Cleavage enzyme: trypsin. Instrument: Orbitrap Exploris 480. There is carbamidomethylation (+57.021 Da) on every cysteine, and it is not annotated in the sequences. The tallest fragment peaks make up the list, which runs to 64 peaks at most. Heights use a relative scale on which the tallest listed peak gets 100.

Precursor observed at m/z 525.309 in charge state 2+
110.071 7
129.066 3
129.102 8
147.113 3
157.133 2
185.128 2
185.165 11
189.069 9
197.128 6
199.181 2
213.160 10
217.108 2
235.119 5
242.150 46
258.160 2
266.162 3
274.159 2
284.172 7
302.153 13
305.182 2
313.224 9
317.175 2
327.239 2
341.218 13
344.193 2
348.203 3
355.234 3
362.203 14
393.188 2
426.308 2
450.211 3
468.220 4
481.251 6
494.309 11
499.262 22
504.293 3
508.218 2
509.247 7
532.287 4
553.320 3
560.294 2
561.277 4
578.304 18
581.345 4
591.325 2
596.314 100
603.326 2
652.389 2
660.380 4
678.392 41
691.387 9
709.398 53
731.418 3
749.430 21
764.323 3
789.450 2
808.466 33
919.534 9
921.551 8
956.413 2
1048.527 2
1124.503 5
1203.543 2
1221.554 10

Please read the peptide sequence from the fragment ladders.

For the precursor at m/z 525.309 in charge state 2+, the neutral mass is 1048.603 Da.

Beginning at water plus a proton (19.018), read the y ions from the C-terminus:
y1 147.113: +128.095 = K
y3 305.182: +158.069 = a gap, perhaps A + S, or G + T
y4 362.203: +57.021 = G
y5 499.262: +137.059 = H
y6 596.314: +97.052 = P
y7 709.398: +113.084 = L/I
y8 808.466: +99.068 = V
y9 921.551: +113.085 = L/I
From the final y ion to the whole peptide (MH+): 128.06 = a gap, perhaps Q, or A + G

b series | from N-terminus | start H+ (1.007):
b? 129.066: +128.059 = a gap, perhaps Q, or A + G
b? 242.150: +113.084 = L/I
b? 341.218: +99.068 = V

That gives [gap 128.059]LVLPHG[gap 158.069]K; these steps do not settle the rest. L stands for leucine or isoleucine, which have the same mass.

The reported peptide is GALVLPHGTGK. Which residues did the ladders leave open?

GA accounts for the 128.059 gap (calc. 128.059).
TG accounts for the 158.069 gap (calc. 158.069).
The whole peptide comes to 1048.603 Da, against 1048.603 measured.

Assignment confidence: 0.99
Fragment assignments:
mz,ion
147.113,y1+ +K
305.182,y3+ +TG
362.203,y4+ +G
499.262,y5+ +H
596.314,y6+ +P
709.398,y7+ +L
808.466,y8+ +V
921.551,y9+ +L
129.066,b2+ +GA
242.150,b3+ +L
341.218,b4+ +V
129.102,y1-H2O+
344.193,y4-H2O+
481.251,y5-H2O+
578.304,y6-H2O+
691.387,y7-H2O+
313.224,a4+
157.133,int AL-CO
185.128,int AL
185.165,int LV-CO
213.160,int LV
235.119,int PH
348.203,int LPH
393.188,int PHGT
450.211,int PHGTG
110.071,immonium H